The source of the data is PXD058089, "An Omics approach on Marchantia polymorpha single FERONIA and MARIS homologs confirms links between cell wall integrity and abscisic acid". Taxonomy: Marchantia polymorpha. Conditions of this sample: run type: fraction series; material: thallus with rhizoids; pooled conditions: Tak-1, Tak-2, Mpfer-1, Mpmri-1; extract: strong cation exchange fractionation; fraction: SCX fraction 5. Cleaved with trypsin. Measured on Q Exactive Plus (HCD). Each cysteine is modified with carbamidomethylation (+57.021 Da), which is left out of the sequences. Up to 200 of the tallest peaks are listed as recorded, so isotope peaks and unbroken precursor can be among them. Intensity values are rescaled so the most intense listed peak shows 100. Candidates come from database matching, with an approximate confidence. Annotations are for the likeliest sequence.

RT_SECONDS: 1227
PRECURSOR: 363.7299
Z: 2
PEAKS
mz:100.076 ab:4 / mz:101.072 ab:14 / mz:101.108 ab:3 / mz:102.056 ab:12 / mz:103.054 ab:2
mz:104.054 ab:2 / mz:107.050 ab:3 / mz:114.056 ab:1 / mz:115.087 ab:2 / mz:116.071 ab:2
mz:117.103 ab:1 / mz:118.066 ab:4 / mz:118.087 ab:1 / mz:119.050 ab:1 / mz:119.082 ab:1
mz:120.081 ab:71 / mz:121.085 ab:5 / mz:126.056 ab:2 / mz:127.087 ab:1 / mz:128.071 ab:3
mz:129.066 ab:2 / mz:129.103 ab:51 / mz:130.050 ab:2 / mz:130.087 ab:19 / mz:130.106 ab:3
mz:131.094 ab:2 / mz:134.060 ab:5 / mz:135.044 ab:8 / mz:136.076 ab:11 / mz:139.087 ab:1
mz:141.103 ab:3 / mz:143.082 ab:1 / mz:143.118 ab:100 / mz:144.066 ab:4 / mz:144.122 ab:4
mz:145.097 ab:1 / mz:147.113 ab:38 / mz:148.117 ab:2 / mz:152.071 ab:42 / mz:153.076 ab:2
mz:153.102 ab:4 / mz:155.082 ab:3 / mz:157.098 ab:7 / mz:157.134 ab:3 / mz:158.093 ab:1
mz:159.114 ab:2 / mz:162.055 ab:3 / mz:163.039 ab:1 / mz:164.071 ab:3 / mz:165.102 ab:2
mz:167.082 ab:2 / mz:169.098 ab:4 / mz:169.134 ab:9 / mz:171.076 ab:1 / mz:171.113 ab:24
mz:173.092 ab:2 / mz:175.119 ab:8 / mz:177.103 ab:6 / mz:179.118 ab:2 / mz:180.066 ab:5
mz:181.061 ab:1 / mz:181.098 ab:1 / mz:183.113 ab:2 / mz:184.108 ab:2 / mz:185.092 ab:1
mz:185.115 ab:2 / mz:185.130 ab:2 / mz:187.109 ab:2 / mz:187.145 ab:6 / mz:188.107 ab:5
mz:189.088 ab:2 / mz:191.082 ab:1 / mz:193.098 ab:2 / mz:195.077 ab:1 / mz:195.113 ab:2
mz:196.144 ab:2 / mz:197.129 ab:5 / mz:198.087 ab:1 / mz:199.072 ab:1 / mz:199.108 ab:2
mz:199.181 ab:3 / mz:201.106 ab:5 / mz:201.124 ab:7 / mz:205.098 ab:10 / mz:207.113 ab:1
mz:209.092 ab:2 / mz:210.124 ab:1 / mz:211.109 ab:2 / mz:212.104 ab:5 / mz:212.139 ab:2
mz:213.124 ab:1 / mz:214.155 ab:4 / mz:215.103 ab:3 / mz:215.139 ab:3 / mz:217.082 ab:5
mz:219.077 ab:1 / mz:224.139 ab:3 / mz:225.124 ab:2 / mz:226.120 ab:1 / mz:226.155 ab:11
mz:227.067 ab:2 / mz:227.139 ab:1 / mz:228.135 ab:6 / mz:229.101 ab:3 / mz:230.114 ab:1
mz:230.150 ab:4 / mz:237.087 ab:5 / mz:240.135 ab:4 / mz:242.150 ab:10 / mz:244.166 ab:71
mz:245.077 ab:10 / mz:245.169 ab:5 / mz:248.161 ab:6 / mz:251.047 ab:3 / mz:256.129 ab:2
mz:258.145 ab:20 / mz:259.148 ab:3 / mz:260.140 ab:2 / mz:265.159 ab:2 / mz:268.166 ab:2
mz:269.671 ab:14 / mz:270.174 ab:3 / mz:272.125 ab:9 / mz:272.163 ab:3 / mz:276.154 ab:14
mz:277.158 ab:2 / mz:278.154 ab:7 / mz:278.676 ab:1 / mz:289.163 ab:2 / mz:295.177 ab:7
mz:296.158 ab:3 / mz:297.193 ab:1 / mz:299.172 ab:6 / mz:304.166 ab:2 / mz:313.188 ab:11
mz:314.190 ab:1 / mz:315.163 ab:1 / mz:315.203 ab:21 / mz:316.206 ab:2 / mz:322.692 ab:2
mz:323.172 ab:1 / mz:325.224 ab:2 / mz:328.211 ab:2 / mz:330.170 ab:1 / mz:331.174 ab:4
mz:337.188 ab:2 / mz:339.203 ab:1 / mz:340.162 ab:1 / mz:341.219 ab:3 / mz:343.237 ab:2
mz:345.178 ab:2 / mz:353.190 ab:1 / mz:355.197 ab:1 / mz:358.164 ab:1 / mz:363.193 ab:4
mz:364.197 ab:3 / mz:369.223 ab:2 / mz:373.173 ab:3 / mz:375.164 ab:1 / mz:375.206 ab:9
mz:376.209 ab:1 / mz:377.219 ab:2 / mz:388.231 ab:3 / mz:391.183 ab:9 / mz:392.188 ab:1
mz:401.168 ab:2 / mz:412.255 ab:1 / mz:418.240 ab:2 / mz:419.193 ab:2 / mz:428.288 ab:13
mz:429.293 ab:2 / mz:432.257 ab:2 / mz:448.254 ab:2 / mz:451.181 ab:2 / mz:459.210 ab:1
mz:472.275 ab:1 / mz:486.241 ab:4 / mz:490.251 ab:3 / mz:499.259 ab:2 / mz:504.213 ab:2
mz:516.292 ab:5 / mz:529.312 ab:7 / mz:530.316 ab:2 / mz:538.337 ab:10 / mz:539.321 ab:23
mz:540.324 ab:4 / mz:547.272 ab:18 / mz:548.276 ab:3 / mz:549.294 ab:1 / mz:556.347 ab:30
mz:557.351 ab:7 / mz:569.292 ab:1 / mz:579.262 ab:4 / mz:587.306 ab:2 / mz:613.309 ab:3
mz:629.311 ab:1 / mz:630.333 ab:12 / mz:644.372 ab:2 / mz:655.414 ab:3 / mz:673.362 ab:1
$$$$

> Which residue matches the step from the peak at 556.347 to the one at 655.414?
For a gap of 99.067, the match is valine (V), with residue mass 99.068.

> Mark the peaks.
101.072 [Imm-Q], 101.108 [Imm-K], 129.103 [y1-H2O], 130.087 [y1-NH3], 130.106 [y1-H2O 13C], 143.118 [a2], 144.122 [a2 13C], 147.113 [y1], 148.117 [y1 13C], 153.102 [b2-H2O], 171.113 [b2], 226.155 [y2-H2O], 227.139 [y2-NH3], 244.166 [y2], 245.169 [y2 13C], 278.676 [y5(2+)], 297.193 [y3-H2O], 299.172 [b3], 313.188 [internal QLA], 314.190 [internal QLA 13C], 315.203 [y3], 316.206 [y3 13C], 328.211 [y6(2+)], 341.219 [internal VQL], 412.255 [b4], 428.288 [y4], 429.293 [y4 13C], 539.321 [y5-NH3], 540.324 [y5-NH3 13C], 556.347 [y5], 557.351 [y5 13C], 655.414 [y6]

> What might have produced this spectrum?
{"AVQLAPK": "confident, 99%"}

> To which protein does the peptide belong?
Cytochrome c-type biogenesis protein H TPR domain-containing protein (AXG93_2528s1230, A0A176WNM6), residues 352 to 358.